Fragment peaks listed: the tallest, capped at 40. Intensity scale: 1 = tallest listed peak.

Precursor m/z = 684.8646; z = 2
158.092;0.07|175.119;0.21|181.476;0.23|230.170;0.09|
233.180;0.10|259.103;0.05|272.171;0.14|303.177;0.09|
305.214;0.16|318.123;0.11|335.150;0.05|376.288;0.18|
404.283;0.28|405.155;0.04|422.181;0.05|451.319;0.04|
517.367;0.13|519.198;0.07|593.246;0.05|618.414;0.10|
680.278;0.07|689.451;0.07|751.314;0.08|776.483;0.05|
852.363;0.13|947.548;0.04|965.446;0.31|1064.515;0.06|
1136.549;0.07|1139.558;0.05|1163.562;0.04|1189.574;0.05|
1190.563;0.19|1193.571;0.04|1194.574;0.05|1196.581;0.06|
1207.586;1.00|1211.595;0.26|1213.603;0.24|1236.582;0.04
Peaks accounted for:
ion	m/z
y1 +R	175.12
y2 +C(cam)	335.15
y3 +S	422.18
y5 +GN	593.25
y6 +S	680.28
y7 +A	751.31
y8 +T	852.36
y9 +L	965.45
b1 +(tmtpro)-V	404.28
b2 +L	517.37
b3 +T	618.41
b4 +A	689.45
b5 +S	776.48
b7 +GN	947.55
y1-NH3	158.09
y2-NH3	318.12
y3-NH3	405.16
y4-NH3	519.20
a1	376.29
internal-SGN	259.10
cleaved tag	305.21
Suggested sequence: (tmtpro)-VLTASGNSC(cam)R - very high, 99%
PTMs: a TMTpro tag on the N-terminus and carbamidomethylation on C9
Mass error: -0.4 ppm
Bonds covered: 8 of 9
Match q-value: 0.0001
Protein: THO complex subunit 6 homolog (Thoc6, Q5U4D9)
Measured neutral mass: 1367.715 Da
Residues whose order the peaks leave open: G6-N7

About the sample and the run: The study covers Homo sapiens and Mus musculus. Conditions of this sample: run type: fraction series; material: hippocampus; tmt channels: wild type and Crbn knockout mice (4 each); fraction: 14. Peptides were produced with trypsin as the protease. Recorded with HCD fragmentation (instrument: Orbitrap Eclipse).